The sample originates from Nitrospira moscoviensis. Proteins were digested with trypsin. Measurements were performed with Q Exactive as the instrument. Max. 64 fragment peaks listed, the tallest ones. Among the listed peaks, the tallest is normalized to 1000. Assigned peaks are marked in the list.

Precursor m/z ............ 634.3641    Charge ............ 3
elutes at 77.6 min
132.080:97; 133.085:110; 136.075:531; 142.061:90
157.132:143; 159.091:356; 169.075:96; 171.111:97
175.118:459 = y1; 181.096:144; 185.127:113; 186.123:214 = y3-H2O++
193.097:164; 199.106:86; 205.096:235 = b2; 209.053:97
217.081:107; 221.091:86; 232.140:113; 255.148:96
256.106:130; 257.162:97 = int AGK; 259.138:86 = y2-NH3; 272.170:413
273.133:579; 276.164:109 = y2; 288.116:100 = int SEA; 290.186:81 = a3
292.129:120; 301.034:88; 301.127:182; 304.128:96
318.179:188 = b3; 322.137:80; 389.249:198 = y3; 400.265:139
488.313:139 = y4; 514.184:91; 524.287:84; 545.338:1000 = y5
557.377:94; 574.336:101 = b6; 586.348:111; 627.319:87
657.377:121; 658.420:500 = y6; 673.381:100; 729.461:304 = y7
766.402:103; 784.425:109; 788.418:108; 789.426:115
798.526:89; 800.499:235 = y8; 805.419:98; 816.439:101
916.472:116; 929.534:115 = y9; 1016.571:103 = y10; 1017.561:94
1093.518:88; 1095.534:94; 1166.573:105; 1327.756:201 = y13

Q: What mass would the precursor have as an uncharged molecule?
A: 1900.070 Da. Working: subtract the proton mass 1.00728 from the m/z, then multiply by 3.

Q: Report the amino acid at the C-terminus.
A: R = arginine.

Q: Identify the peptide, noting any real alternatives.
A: FGIAGKPTLSEAALGVLTR
Confidence: confident, 99%
Next best: -

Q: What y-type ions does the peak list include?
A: y1, y2, y3, y4, y5, y6, y7, y8, y9, y10 and y13.